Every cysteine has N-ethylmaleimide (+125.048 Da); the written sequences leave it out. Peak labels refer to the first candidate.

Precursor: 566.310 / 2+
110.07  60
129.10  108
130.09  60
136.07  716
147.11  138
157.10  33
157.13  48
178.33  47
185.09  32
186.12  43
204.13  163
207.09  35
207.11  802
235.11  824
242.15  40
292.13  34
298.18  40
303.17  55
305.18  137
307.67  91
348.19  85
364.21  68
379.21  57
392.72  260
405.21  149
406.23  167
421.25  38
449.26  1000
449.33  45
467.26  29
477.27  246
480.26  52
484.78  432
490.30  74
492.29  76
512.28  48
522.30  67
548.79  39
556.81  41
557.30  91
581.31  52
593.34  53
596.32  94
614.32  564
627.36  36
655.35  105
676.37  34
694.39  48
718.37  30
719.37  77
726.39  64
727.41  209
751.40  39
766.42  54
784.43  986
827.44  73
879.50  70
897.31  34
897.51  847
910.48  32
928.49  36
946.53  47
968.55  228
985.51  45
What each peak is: 147.11 y1 +K | 204.13 y2 +G | 305.18 y3 +T | 406.23 y4 +T | 477.27 y5 +A | 614.32 y6 +H | 307.67 y6^2+ | 727.41 y7 +L | 364.21 y7^2+ | 784.43 y8 +G | 392.72 y8^2+ | 897.51 y9 +L | 449.26 y9^2+ | 968.55 y10 +A | 484.78 y10^2+ | 235.11 b2 +YA | 348.19 b3 +L | 405.21 b4 +G | 655.35 b6 +LH | 726.39 b7 +A | 827.44 b8 +T | 928.49 b9 +T | 985.51 b10 +G | 129.10 y1-H2O | 130.09 y1-NH3 | 186.12 y2-H2O | 596.32 y6-H2O | 766.42 y8-H2O | 879.50 y9-H2O | 910.48 b9-H2O | 207.11 a2 | 627.36 a6 | 557.30 p-H2O^2+ | 242.15 internal ALG | 379.21 internal GLHA | 421.25 internal LGLH | 110.07 immonium H | 136.07 immonium Y
Leading candidate: YALGLHATTGK
Match confidence: 0.99
Modifications: none
Intensity explained: 88%
Bond coverage: 10 of 10
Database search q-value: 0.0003
Measured neutral mass: 1130.605 Da
Order taken from the database: none

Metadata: Species listed for the study: Yarrowia lipolytica and Rhodotorula toruloides. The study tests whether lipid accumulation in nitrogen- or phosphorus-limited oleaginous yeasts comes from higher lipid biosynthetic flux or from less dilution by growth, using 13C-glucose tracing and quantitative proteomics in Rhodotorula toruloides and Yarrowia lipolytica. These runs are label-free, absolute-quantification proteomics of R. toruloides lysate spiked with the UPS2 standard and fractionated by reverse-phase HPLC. Conditions of this sample: strain: IFO0880; material: cells; method: label-free data-dependent acquisition, Orbitrap Fusion Lumos. Proteolysis was carried out with trypsin. Fragmentation: HCD.